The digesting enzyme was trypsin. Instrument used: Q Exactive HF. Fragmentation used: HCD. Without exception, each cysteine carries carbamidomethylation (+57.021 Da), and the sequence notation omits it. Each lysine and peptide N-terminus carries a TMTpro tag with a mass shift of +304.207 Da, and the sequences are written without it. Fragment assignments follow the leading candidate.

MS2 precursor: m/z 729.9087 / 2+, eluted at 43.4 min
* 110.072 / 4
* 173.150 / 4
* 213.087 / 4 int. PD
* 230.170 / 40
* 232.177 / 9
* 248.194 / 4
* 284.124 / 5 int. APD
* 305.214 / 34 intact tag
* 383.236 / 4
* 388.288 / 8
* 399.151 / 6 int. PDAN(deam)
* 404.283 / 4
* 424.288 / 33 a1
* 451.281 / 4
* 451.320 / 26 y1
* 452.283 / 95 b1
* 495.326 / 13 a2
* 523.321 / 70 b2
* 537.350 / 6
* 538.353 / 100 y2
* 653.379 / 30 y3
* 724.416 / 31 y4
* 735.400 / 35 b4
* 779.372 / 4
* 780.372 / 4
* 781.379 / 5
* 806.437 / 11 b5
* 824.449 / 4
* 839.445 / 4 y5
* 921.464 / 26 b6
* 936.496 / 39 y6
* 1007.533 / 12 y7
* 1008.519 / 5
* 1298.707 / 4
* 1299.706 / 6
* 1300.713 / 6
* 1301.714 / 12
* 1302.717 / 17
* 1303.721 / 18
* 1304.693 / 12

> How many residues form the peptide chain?
The peptide has 8 residues.

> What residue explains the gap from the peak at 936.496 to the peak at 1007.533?
Difference 71.037, in line with alanine (A) (residue mass 71.037).

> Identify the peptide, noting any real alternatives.
#1 FAPDAN(deam)SK (confidence 99%)

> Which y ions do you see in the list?
y1, y2, y3, y4, y5, y6 and y7.

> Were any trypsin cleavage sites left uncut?
No.